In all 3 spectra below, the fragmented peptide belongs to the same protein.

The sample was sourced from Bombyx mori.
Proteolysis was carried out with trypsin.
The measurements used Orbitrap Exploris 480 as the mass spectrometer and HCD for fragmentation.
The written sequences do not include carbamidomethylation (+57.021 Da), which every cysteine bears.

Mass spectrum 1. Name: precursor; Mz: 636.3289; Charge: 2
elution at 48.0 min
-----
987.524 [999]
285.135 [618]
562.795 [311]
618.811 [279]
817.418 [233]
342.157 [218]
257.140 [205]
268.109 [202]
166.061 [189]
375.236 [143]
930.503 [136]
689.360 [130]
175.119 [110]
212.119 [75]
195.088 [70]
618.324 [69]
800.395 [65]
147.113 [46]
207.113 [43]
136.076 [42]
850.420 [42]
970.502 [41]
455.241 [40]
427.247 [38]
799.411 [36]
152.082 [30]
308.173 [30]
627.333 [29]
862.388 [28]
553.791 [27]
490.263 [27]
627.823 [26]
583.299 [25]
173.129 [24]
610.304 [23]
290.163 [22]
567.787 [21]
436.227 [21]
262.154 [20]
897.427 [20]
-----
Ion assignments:
y9: 987.524
b2: 285.135
y10²⁺: 562.795
y7: 817.418
b3: 342.157
a2: 257.140
y3: 375.236
y8: 930.503
y6: 689.360
y1: 175.119
internal HG: 195.088
y5: 618.324
y7-NH3: 800.395
y9-NH3: 970.502
b4: 455.241
a4: 427.247
y7-H2O: 799.411
internal HGI: 308.173
y10-H2O²⁺: 553.791
y4: 490.263
b5: 583.299
y2: 262.154
b8: 897.427
Peptide candidates:
1. FHGIQAQDLSR | confident, 99%

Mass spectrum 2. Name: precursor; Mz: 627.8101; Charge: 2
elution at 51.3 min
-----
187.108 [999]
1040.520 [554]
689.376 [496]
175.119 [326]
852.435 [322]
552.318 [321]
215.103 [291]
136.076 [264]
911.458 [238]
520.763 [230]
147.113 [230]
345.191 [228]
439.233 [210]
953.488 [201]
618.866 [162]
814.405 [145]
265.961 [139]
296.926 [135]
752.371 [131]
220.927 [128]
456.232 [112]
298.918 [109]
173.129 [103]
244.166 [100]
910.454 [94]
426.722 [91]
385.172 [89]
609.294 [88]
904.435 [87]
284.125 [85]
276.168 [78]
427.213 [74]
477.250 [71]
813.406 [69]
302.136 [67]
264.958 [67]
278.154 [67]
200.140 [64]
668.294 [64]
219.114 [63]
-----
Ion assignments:
a2: 187.108
y8: 1040.520
y5: 689.376
y1: 175.119
y6: 852.435
y4: 552.318
b2: 215.103
imm. Y: 136.076
y8²⁺: 520.763
y5²⁺: 345.191
y3: 439.233
y7: 953.488
y6²⁺: 426.722
b4-H2O: 385.172
b3-H2O: 284.125
y2: 276.168
y7²⁺: 477.250
b3: 302.136
Peptide candidates:
1. DVSTYHLYTR | confident, 99%

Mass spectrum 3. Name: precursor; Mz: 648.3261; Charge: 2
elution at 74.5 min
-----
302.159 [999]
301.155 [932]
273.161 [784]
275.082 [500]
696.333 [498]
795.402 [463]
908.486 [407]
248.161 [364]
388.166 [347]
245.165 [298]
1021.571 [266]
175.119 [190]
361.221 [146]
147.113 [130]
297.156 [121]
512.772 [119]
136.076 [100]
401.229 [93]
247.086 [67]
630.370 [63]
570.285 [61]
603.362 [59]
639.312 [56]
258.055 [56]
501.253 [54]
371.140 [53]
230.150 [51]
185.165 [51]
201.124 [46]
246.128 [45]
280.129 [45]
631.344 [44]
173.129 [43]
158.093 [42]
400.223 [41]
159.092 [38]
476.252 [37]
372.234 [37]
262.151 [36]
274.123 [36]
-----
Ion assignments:
b2: 275.082
y6: 696.333
y7: 795.402
y8: 908.486
b3: 388.166
y9: 1021.571
y1: 175.119
y3: 361.221
imm. Y: 136.076
a2: 247.086
y5: 639.312
b2-NH3: 258.055
b4: 501.253
b3-NH3: 371.140
internal CL-CO: 246.128
y1-NH3: 158.093
y4: 476.252
y2: 262.151
internal CL: 274.123
Peptide candidates:
1. NCLLVGYDVSR | confident, 99%

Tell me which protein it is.
Exonuclease domain-containing protein (A0A8R1WJG4).

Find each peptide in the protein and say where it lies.
FHGIQAQDLSR (56-66), NCLLVGYDVSR (83-93), DVSTYHLYTR (109-118).

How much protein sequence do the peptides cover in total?
Out of 183 residues, 32; that is 17%.